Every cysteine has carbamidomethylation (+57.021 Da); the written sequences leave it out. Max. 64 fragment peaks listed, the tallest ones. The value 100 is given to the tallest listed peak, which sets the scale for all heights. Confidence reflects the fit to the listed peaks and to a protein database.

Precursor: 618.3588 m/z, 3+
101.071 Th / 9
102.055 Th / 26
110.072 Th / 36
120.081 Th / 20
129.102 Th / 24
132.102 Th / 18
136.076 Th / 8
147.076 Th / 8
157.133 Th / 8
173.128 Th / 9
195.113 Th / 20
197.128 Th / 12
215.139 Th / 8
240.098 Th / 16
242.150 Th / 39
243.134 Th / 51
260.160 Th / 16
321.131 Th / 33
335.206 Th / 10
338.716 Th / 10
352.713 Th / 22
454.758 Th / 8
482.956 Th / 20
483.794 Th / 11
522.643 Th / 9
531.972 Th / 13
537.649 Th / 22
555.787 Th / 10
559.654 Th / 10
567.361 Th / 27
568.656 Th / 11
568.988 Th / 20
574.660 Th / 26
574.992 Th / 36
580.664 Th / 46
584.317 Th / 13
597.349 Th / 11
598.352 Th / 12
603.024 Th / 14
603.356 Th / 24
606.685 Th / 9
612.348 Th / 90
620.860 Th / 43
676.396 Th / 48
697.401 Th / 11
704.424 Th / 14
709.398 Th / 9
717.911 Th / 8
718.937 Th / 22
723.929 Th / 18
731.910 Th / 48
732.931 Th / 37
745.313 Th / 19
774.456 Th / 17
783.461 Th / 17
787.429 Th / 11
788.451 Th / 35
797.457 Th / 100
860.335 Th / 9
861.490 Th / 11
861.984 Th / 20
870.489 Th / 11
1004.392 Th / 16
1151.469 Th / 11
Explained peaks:
101.071 → imm(Q)
102.055 → imm(E)
132.102 → y1
157.133 → a2
242.150 → y2-18
243.134 → y2-17
260.160 → y2
483.794 → b8(2+)
584.317 → b5
612.348 → b10(2+)
676.396 → b11(2+)
697.401 → b6
723.929 → b12-18(2+)
732.931 → b12(2+)
788.451 → b13-18(2+)
797.457 → b13(2+)
861.490 → b14(2+)
861.984 → b14(2+) isotope
Best hit: ALRNELIRQEKLEQL
Reliability: 99%
Mods: none
Molecular formula: C80H141N25O25
Calculated mass: 1852.0530 Da
Precursor error: +0.8 ppm
Share of listed intensity explained: 41%
Cleavages seen: 8 of 14
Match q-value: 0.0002
Observed mass: 1852.055 Da
Order not fixed by the main ion series: A1-E5, I7-R8, Q9-E10

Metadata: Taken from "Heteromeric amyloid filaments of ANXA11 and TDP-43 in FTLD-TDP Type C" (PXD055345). The sample comes from Homo sapiens. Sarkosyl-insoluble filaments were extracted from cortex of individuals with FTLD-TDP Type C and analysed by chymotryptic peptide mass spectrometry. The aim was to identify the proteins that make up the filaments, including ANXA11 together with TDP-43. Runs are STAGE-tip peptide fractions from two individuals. Sample details: material: prefrontal cortex, sarkosyl-insoluble filament extract; clinical group: FTLD-TDP type C; extract: sarkosyl-insoluble, chymotrypsin digest; fraction: 3. The proteins underwent chymotrypsin digestion. The instrument in this experiment was Q Exactive Plus; ions were fragmented by HCD.